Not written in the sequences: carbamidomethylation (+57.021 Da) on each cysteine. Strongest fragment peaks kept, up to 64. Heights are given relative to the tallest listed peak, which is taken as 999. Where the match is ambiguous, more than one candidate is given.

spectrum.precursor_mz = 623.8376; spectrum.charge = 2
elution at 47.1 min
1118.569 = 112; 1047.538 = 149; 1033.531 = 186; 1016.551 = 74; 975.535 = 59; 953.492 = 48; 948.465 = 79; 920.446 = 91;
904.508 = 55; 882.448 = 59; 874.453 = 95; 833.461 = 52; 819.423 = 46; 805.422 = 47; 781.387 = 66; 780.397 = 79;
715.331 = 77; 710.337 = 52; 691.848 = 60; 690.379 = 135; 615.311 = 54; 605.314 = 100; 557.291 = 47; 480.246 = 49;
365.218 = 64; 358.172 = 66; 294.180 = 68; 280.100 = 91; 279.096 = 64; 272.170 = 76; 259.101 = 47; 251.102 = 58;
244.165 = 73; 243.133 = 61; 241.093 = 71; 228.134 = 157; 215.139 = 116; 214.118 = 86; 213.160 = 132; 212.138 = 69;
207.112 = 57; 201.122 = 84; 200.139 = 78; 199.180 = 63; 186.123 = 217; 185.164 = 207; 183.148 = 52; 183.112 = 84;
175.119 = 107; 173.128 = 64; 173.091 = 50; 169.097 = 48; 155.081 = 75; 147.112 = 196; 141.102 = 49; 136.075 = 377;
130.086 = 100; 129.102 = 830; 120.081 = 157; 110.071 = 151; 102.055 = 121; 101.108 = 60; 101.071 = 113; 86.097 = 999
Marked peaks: y1+ (147.11) | y2+ (294.18) | y3+ (365.22) | y4+ (480.25) | y6+ (690.38) | y7+ (819.42) | y8+ (948.47) | y9+ (1047.54) | y10+ (1118.57) | b2+ (200.14) | b5+ (557.29) | b8+ (882.45) | b9+ (953.49) | y1-H2O+ (129.10) | y1-NH3+ (130.09) | b2-NH3+ (183.11) | a1+ (101.11) | immonium L/I (86.10) | immonium E (102.06) | immonium F (120.08)
Top hit: KAVEEPLN[+0.9840]AFK
Assignment confidence: firm
PTMs: deamidation on N8
Precursor mass error: +0.1 ppm
Matched intensity: 46%
Backbone bonds with an ion: 9 of 10
Taxon: Homo sapiens
Neutral mass: 1245.661 Da

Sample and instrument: Organism(s): Homo sapiens. Sample details: material: frontal cortex; clinical group: normal. Digestion was done with trypsin. Precursors were fragmented using HCD; instrument: Q Exactive HF.